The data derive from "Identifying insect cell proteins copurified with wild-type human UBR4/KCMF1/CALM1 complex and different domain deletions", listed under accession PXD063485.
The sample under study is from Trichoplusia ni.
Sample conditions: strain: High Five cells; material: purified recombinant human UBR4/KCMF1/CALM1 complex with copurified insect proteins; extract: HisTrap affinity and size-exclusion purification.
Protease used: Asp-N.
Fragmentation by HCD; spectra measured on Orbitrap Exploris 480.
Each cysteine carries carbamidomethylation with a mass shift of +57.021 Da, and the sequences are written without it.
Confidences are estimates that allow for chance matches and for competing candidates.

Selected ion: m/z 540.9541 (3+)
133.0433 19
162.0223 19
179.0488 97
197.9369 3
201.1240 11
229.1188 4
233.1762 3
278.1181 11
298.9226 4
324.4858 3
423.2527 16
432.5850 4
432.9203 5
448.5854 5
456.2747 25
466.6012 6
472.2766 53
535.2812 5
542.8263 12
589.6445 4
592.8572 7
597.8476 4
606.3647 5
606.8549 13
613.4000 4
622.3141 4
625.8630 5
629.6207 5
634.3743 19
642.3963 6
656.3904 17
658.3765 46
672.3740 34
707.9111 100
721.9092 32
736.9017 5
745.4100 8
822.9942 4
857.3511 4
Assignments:
m/z 179.0488: y1 +C
m/z 278.1181: y2 +V
m/z 745.4100: y12^2
m/z 542.8263: b9^2
m/z 606.8549: b10^2 +Q
m/z 672.3740: b11^2 +M
m/z 721.9092: b12^2 +V
m/z 736.9017: y12-NH3^2
m/z 597.8476: b10-H2O^2
m/z 535.2812: precursor-NH3^3
m/z 133.0433: C(cam) immonium
Hits:
#1 MTNRLLARKQMVC - 90%
Mods: only the fixed ones; Monoisotopic mass: 1619.8422 Da; Matched intensity: 38%; Bonds covered: 5 of 12; Organism: Trichoplusia ni; Observed mass: 1619.840 Da